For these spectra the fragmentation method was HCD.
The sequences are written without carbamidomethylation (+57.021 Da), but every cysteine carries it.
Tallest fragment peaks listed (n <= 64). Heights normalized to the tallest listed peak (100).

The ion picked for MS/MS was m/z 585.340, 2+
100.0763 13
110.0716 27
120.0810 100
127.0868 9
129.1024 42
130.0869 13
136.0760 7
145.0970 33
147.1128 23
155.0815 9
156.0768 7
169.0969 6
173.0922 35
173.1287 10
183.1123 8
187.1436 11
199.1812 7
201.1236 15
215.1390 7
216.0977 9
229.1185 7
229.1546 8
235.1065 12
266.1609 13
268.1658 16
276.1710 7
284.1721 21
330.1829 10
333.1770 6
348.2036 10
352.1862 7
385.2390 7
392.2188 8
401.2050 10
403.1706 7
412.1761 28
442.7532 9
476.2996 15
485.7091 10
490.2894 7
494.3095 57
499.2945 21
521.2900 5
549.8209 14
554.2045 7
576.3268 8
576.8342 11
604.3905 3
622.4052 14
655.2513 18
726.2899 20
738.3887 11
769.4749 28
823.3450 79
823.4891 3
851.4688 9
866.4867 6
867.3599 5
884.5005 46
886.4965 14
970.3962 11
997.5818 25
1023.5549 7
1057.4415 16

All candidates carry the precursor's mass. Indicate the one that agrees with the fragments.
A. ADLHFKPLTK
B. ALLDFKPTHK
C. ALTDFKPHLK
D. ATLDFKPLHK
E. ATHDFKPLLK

Final answer: D, ATLDFKPLHK. How many b and y ions does each candidate match? 3 for A, 5 for B, 10 for C, 15 for D and 6 for E.

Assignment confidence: 99%
Identified fragments:
imm. H 110.0716
imm. F 120.0810
y1-H2O+ 129.1024
y1-NH3+ 130.0869
a2+ 145.0970
y1+ 147.1128
b2-H2O+ 155.0815
b2+ 173.0922
int TL-CO 187.1436
int LD-CO 201.1236
int TL 215.1390
int LD 229.1185
y2-H2O+ 266.1609
b3-H2O+ 268.1658
int FK 276.1710
y2+ 284.1721
int PLH 348.2036
y6++ 385.2390
b4+ 401.2050
y7++ 442.7532
y4-H2O+ 476.2996
y8-H2O++ 490.2894
y4+ 494.3095
y8++ 499.2945
y9++ 549.8209
p-H2O++ 576.3268
y5+ 622.4052
y6+ 769.4749
y7-H2O+ 866.4867
y7+ 884.5005
b8+ 886.4965
y8+ 997.5818
b9+ 1023.5549